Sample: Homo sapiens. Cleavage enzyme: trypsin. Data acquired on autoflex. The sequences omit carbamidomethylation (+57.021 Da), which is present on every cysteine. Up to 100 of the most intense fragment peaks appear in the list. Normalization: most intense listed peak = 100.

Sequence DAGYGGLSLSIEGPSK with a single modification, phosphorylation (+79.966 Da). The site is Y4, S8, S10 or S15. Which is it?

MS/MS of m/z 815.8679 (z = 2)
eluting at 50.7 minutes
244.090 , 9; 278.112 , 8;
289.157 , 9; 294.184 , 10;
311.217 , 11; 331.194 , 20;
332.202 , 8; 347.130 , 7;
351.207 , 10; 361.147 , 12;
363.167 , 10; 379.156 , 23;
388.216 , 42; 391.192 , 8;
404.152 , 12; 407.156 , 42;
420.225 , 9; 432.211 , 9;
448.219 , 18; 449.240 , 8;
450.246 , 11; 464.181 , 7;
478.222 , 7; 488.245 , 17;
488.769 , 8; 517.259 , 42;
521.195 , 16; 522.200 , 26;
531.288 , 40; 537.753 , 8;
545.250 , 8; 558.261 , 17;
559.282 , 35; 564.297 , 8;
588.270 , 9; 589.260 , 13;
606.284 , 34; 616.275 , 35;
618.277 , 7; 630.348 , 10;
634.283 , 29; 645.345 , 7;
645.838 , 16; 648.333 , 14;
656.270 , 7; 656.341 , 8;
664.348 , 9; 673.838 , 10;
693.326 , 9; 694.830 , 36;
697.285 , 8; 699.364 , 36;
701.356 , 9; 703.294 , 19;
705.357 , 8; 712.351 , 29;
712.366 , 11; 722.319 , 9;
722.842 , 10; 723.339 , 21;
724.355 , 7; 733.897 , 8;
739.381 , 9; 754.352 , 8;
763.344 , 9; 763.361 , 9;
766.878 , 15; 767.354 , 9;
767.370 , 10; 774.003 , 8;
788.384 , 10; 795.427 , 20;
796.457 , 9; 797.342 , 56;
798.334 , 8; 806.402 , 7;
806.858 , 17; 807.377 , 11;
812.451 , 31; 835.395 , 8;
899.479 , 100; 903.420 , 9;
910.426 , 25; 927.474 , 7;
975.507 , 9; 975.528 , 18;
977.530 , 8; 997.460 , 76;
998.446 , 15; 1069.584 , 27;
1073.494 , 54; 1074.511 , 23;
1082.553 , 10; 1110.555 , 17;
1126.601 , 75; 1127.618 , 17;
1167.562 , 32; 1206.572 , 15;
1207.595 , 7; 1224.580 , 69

The assignment to S10 agrees with y_7 at 797.342 and y_8 at 910.426, while the assignment to S8 does not. For y_3 at 331.194, y_4 at 388.216 and y_5 at 517.259, S10 gives a match and placement on S15 gives none. Fits S10, not Y4: y_7 at 797.342, y_9 at 997.460 and y_12 at 1224.580. The site of modification is S10; the peptide is DAGYGGLSLS(ph)IEGPSK.

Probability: 99%
Fragment ions: 244.09 [b_3]; 278.11 [internal-GYG]; 331.19 [y_3]; 388.22 [y_4]; 407.16 [b_4]; 450.25 [y_9-H3PO4++]; 464.18 [b_5]; 517.26 [y_5]; 521.20 [b_6]; 606.28 [a_7]; 616.28 [b_7-H2O]; 630.35 [y_6]; 634.28 [b_7]; 645.35 [y_13-H3PO4++]; 673.84 [y_14-H3PO4++]; 699.36 [y_7-H3PO4]; 703.29 [b_8-H2O]; 722.84 [y_14++]; 766.88 [p-H3PO4++]; 797.34 [y_7]; 806.86 [p-H2O++]; 812.45 [y_8-H3PO4]; 899.48 [y_9-H3PO4]; 903.42 [b_10-H3PO4]; 910.43 [y_8]; 997.46 [y_9]; 1069.58 [y_11-H3PO4]; 1110.56 [y_10]; 1126.60 [y_12-H3PO4]; 1167.56 [y_11]; 1206.57 [y_12-H2O]; 1224.58 [y_12]